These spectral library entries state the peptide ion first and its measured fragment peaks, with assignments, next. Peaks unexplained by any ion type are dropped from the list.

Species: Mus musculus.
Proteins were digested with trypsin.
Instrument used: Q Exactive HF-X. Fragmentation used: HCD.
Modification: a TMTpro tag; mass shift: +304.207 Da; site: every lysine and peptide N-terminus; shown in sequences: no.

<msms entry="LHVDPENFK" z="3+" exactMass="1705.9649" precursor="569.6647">
<mz_array>110.072 120.081 185.092 199.108 209.140 213.087 227.103 237.135 278.183 305.214 341.146 342.130 352.162 385.231 390.305 418.299 451.321 461.256 498.278 527.364 555.359 598.390 626.430 654.428 695.407 712.433 769.455 823.463 824.450 841.474 938.529</mz_array>
<intensity_array>93.6 5.7 6.0 19.7 6.2 5.8 29.0 5.1 69.7 16.2 18.5 7.0 10.3 100.0 13.8 89.7 49.5 5.2 6.8 21.8 57.3 34.0 9.3 12.7 5.5 33.7 45.2 7.4 6.0 11.9 19.2</intensity_array>
<ion>"imm H" "imm F" "DP-CO internal" "PE-CO internal" "HV-CO internal" "DP internal" "PE internal" "HV internal" "b_2²⁺" "cleaved tag" "PEN internal" "DPE internal" "HVD internal" "b_4²⁺" "a_1" "b_1" "y_1" "y_5-NH3²⁺" "b_6²⁺" "a_2" "b_2" "y_2" "a_3" "b_3" "y_3-NH3" "y_3" "b_4" "y_4-H2O" "y_4-NH3" "y_4" "y_5"</ion>
</msms>
Est. probability: 99%